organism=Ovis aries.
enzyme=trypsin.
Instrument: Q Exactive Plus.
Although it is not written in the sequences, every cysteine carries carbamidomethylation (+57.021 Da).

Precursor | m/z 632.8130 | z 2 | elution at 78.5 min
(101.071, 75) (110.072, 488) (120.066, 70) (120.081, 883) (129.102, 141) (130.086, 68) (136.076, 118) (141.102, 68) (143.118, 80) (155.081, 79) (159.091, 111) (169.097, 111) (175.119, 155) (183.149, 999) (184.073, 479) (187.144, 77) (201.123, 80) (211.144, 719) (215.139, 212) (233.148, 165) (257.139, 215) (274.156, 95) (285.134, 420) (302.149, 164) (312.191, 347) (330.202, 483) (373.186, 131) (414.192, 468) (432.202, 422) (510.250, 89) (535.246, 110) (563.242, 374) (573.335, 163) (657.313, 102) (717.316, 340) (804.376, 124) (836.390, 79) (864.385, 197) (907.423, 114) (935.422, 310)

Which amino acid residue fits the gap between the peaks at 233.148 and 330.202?
A gap of 97.054 fits proline (P), residue mass 97.053.

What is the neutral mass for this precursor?
The value is 1263.611 Da, the product of (m/z − 1.00728) and 2.

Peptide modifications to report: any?
No reportable modification.

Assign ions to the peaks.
{"120.066": "y1 +T", "233.148": "y2 +L", "330.202": "y3 +P", "285.134": "b2 +HF", "432.202": "b3 +F", "563.242": "b4 +M", "717.316": "b6 +PG", "864.385": "b7 +F", "935.422": "b8 +A", "215.139": "y2-H2O", "312.191": "y3-H2O", "414.192": "b3-H2O", "257.139": "a2", "535.246": "a4", "836.390": "a7", "907.423": "a8", "141.102": "AP-CO internal", "155.081": "PG internal", "169.097": "AP internal", "183.149": "PL-CO internal", "211.144": "PL internal", "302.149": "PGF internal", "373.186": "PGFA internal", "110.072": "H immonium", "120.081": "F immonium"}

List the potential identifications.
* HFFMPGFAPLT - near certain

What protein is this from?
Tubulin beta 4B class IVb (TUBB4B, A0AC11BR34), residues 341 to 351 (not unique: other genes encoding it, 11).

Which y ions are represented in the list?
y1, y2 and y3.

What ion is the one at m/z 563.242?
That's b4 at m/z 563.242, in other words the first 4 residues (HFFM), charge 1+.

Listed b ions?
b2, b3, b4, b6, b7 and b8.